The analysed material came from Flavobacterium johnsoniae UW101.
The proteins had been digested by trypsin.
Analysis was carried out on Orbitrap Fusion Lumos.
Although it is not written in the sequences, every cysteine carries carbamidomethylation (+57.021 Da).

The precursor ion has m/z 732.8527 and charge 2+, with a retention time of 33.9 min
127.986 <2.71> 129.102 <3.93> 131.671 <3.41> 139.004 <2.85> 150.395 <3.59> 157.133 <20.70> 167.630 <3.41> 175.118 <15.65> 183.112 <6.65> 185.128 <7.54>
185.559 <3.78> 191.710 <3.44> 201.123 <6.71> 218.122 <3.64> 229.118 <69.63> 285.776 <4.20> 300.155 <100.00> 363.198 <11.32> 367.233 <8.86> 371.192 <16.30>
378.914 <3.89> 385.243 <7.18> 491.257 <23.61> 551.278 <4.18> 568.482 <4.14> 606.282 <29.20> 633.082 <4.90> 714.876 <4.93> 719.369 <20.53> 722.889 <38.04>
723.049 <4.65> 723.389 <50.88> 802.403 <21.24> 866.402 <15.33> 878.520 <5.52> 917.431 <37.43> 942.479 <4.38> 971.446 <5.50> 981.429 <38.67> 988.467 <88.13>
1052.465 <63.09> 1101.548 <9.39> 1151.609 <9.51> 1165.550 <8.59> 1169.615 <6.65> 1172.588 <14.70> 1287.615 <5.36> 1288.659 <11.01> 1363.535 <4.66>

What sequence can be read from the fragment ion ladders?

Given a precursor m/z of 732.8527 and a charge of 2+, the neutral mass equals 1463.691 Da.

y series, read from the C-terminus, starting from water plus a proton (19.018):
y1 175.118: +156.100 = R
y3 363.198: +188.080 = possibly G + M, or S + T
y4 491.257: +128.059 = Q
y5 606.282: +115.025 = D
y6 719.369: +113.087 = L/I
y7 866.402: +147.033 = M(+15.99)
y8 981.429: +115.027 = D
y9 1052.465: +71.036 = A
y10 1165.550: +113.085 = L/I
Beyond the last y ion, up to the whole peptide (MH+): 299.15 = possibly L/I + W

b ions in order from the N-terminus, measured from a proton (1.007):
b2 229.118: +228.111 = possibly D + L/I, or E + V, or M + P
b3 300.155: +71.037 = A

That gives {228.111}ALADM[Oxidation]LDQ{188.080}R; these steps do not settle the rest. Each L may be isoleucine.

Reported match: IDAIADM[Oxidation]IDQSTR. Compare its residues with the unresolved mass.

The gap of 228.111 is ID, calculated 228.111.
The gap of 188.080 is ST, calculated 188.080.
Calculated mass 1463.693 Da; observed 1463.691 Da.

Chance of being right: 99%
Identified fragments: 157.133 is AI-CO internal | 175.118 is y1 | 185.128 is AI internal | 201.123 is a2 | 229.118 is b2 | 300.155 is b3 | 363.198 is y3 | 371.192 is DAIA internal | 491.257 is y4 | 606.282 is y5 | 719.369 is y6 | 802.403 is y7-CH4SO | 866.402 is y7 | 917.431 is y8-CH4SO | 981.429 is y8 | 988.467 is y9-CH4SO | 1052.465 is y9 | 1101.548 is y10-CH4SO | 1165.550 is y10 | 1172.588 is y11-CH4SO | 1287.615 is y12-CH4SO